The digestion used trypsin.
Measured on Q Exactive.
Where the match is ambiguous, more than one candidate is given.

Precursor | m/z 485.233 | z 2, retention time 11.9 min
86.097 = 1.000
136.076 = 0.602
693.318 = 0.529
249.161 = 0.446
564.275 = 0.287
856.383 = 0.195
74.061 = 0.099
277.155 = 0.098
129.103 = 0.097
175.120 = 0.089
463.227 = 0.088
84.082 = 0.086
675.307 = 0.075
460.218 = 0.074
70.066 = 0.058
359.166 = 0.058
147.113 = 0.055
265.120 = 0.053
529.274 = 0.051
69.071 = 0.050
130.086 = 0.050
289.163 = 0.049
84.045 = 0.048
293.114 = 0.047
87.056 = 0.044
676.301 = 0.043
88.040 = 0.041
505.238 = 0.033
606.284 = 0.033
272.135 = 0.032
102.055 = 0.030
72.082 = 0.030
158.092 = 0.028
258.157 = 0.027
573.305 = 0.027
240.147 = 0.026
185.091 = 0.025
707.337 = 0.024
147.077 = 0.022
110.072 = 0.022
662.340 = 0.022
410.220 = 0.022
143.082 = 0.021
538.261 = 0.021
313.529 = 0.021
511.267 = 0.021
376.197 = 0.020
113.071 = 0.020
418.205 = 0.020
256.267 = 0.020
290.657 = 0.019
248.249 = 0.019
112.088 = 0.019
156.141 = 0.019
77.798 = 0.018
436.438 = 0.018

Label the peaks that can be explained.
74.061 immonium T
84.045 immonium E-H2O
86.097 immonium L/I
87.056 immonium N
102.055 immonium E
112.088 immonium R-NH3
136.076 immonium Y
158.092 y1-NH3
175.120 y1
249.161 a2
265.120 YE-CO internal
272.135 y2-NH3
277.155 b2
289.163 y2
293.114 YE internal
359.166 y3-NH3
376.197 y3
463.227 y4
564.275 y5
675.307 y6-H2O
693.318 y6
856.383 y7

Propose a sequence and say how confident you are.
IYETSSNR
How sure: very high, 99%

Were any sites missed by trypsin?
None present.